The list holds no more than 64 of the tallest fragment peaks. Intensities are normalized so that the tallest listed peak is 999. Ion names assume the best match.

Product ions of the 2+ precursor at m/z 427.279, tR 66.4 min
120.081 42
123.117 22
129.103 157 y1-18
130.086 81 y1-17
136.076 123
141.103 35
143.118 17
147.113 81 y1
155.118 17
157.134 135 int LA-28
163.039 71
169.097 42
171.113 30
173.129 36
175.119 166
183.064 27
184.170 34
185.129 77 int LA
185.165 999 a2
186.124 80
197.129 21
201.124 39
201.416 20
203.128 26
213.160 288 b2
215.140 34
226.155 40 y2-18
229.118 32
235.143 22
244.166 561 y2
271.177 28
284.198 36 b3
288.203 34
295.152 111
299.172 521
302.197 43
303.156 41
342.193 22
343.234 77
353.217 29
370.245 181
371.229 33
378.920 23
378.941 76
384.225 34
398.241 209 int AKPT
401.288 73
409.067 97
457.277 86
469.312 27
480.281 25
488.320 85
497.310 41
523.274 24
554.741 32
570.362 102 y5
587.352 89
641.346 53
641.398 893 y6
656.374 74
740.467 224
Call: VLAKPTPK (confidence 70%); else anything else (confidence 30%)

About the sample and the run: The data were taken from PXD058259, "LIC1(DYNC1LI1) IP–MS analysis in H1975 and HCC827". The sample was prepared from Homo sapiens. Sample details: strain: HCC827; material: cell lysate immunoprecipitate; extract: anti-V5 immunoprecipitation, in-gel digest. The proteins were cleaved with trypsin. Fragmentation = HCD.